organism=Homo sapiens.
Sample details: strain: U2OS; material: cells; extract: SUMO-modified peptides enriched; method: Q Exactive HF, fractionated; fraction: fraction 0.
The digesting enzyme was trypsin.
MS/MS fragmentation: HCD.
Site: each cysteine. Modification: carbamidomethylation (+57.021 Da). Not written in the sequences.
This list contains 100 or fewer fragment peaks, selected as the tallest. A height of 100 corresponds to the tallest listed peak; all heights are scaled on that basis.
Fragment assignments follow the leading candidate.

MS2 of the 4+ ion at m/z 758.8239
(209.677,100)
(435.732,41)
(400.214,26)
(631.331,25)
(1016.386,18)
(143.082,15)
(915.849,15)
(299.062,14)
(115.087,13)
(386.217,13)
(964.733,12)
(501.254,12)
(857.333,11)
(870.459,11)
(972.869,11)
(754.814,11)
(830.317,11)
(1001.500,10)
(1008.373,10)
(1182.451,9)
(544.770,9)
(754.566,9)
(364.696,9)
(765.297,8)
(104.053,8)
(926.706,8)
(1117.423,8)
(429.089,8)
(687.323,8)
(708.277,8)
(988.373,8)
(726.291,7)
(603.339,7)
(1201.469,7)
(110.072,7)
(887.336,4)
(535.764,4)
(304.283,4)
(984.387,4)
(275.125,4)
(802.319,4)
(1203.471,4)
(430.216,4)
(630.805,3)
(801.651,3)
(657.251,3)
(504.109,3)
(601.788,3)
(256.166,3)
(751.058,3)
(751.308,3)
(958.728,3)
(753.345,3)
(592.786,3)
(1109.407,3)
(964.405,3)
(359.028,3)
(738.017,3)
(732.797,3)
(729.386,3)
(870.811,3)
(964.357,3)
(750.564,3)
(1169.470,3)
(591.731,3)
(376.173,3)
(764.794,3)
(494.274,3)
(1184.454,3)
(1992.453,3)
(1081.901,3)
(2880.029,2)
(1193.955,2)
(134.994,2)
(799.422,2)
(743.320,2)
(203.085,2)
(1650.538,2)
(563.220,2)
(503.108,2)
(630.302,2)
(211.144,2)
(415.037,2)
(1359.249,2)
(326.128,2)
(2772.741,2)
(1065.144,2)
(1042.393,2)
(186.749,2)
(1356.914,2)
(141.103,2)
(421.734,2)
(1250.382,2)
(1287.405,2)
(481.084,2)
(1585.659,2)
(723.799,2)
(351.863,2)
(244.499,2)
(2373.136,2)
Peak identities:
726.291 → y6
857.333 → y7
988.373 → y8
563.220 → y9++
1182.451 → y10
591.731 → y10++
657.251 → y11++
764.794 → y13++
830.317 → y14++
887.336 → y15++
915.849 → y16++
972.869 → y17++
1016.386 → y18++
1081.901 → y19++
1117.423 → y20++
1201.469 → y22++
143.082 → b2
256.166 → b3
494.274 → b5
631.331 → b6
364.696 → b7++
799.422 → b8
400.214 → b8++
870.459 → b9
435.732 → b9++
1001.500 → b10
501.254 → b10++
544.770 → b11++
601.788 → b12++
630.302 → b13++
687.323 → b14++
708.277 → y6-H2O
732.797 → y13-CH4SO++
964.357 → y17-NH3++
984.387 → y18-CH4SO++
1169.470 → y22-CH4SO++
535.764 → b11-H2O++
592.786 → b12-H2O++
115.087 → a2
603.339 → a6
754.566 → precursor-NH3++++
203.085 → internal AM
275.125 → internal HH
326.128 → internal MGH
376.173 → internal THH
104.053 → Imm-M
110.072 → Imm-H
630.805 → b13++ isotope
754.814 → precursor-NH3++++ isotope
Shortlist:
* AALTHHPAAMSNGNMNTMGHMMEMM[+15.9949]GSR | uncertain
* AALTHHPAAMSNGNMNTMGHMMEM[+15.9949]MGSR | uncertain
Protein's organism: Homo sapiens; Observed mass: 3031.266 Da